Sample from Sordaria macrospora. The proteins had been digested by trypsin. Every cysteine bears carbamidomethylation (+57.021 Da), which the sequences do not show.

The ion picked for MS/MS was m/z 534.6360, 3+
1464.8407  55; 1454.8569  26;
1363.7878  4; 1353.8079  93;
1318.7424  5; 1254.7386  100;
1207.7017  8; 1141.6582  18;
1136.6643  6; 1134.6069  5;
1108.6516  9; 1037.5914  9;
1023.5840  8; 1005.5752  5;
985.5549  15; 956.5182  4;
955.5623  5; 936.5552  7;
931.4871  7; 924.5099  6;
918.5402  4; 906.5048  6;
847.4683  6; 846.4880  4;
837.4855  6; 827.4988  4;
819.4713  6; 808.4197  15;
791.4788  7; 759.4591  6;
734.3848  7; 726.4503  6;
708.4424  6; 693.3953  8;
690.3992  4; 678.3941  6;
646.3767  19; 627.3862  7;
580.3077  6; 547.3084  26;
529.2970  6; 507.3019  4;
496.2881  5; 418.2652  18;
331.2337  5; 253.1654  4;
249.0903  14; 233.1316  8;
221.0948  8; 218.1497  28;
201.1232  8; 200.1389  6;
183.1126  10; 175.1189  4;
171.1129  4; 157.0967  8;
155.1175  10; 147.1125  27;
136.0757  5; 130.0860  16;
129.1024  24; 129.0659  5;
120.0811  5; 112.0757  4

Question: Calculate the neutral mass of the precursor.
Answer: 1600.886 Da, from (m/z − 1.00728) × 3.

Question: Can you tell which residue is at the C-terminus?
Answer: It is lysine (K).

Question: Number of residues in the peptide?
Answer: Peptide length = 14 residues.

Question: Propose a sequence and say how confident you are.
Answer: {"M[Oxidation]TVLRPELVESLAK": "99%"}

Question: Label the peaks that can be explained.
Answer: {"1254.7386": "y11", "1353.8079": "y12", "218.1497": "y2", "147.1125": "y1", "1454.8569": "y13", "547.3084": "y5", "129.1024": "y1-H2O", "646.3767": "y6", "418.2652": "y4", "1141.6582": "y10", "130.0860": "y1-NH3", "985.5549": "y9", "249.0903": "b2", "221.0948": "a2", "201.1232": "y2-NH3", "759.4591": "y7", "200.1389": "y2-H2O", "529.2970": "y5-H2O", "496.2881": "int LRPE", "331.2337": "y3", "956.5182": "b8"}

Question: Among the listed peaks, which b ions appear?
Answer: b2 and b8.

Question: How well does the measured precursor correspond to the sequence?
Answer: By calculation the m/z is 534.6359, which means an error of +0.2 ppm.